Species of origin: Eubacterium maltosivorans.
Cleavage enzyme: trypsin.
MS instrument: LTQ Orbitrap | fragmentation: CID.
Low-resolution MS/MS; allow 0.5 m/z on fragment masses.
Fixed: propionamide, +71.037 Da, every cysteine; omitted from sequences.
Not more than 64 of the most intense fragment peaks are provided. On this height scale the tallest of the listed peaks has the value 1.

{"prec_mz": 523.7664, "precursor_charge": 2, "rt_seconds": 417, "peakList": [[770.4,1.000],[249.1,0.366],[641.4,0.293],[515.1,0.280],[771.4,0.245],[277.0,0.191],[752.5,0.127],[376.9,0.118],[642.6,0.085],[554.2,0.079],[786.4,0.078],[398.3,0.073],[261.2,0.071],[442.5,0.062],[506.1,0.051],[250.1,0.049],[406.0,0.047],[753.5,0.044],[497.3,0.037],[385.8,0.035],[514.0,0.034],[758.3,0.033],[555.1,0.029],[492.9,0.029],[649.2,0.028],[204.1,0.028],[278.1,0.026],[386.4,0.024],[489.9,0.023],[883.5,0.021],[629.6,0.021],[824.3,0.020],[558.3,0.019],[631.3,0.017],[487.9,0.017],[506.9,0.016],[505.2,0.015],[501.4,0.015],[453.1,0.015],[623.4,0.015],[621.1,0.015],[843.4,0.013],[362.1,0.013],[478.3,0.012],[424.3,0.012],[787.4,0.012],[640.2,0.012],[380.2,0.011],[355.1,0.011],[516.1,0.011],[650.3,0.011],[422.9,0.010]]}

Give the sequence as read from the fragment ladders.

The precursor at m/z 523.7664, charge 2+, has a neutral mass of 1045.518 Da.

y series, C-terminal end first, starting from the mass of water plus a proton (19.018):
y2 204.1: +185.1 = possibly A + N, or G + K/Q
y3 261.2: +57.1 = G
y4 398.3: +137.1 = H
y5 497.3: +99.0 = V
y6 554.2: +56.9 = G
y7 641.4: +87.2 = S
y8 770.4: +129.0 = E
y9 883.5: +113.1 = L/I
What is left from the last y ion to MH+: 163.0 = Y

b series, read from the N-terminus, beginning at a proton (1.007):
b2 277.0: +276.0 = possibly E + F, or E + M(+15.99), or L/I + Y
b(n) 649.2: +372.2 = maybe W + W
b(n) 786.4: +137.2 = H
From the final b ion to the whole peptide (MH+ minus water): 242.1 = possibly E + L/I, or K/Q + N

That gives YLESGVHG[gap 185.1]; these steps do not settle the rest. I and L are not distinguished.

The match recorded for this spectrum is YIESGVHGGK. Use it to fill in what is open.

185.1: GK, 185.116 by calculation
The peptide's calculated mass is 1045.519 Da.

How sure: high
Interpreted peaks:
ion	m/z
y2	204.1
a2	249.1
y3	261.2
b2	277.0
y8-H2O^2	376.9
y8^2	385.8
y4	398.3
y5	497.3
p-H2O^2	515.1
y6	554.2
y6 iso1	555.1
y7	641.4
b6	649.2
b6 iso1	650.3
y8-H2O	752.5
y8	770.4
y8 iso1	771.4
b7	786.4
b7 iso1	787.4
y9	883.5